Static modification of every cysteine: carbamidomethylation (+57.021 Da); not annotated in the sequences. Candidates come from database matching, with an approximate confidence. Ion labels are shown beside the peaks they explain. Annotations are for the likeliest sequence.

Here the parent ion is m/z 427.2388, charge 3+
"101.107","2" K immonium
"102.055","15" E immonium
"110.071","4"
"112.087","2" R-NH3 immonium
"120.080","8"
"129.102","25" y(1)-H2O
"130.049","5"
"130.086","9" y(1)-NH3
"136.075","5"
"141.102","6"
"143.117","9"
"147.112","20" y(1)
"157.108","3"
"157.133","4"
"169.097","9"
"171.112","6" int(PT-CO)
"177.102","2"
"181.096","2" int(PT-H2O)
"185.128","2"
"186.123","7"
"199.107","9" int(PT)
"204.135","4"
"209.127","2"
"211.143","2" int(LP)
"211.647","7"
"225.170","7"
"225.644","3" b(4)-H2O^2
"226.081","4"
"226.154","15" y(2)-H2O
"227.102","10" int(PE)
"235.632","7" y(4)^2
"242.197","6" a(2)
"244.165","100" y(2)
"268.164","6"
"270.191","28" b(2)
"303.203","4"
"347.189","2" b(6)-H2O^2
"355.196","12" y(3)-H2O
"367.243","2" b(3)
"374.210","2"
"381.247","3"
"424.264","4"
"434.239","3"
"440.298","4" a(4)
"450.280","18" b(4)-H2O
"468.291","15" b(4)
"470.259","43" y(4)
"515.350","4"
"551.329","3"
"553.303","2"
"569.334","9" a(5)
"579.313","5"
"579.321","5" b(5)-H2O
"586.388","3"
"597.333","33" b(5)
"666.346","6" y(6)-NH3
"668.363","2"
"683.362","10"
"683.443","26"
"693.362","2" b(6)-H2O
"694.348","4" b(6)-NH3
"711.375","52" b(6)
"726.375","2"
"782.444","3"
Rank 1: RLPTENVPEPK - 0.99
Molecular formula: C56H94N16O18; Theoretical neutral mass: 1278.6932 Da; Precursor mass error: +1.1 ppm; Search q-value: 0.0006; Protein: 60S ribosomal protein L20 (DASC09_049440, A0AAV5QSZ6); Protein positions: 14-24

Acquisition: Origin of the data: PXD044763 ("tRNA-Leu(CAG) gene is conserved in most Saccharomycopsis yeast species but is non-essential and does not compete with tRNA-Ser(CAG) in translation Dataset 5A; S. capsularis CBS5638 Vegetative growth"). Species: Saccharomycopsis capsularis. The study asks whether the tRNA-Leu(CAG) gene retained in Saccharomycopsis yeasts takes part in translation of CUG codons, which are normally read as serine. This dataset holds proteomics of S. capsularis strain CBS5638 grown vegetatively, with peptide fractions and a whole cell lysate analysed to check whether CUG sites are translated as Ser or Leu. The sample: strain: CBS5638; material: cells; time: 3 days (vegetative growth); medium: YPD agar. Proteins were proteolysed with trypsin. The instrument was Q Exactive. Fragment peaks have been charge-reduced to 1+ wherever their charge could be determined.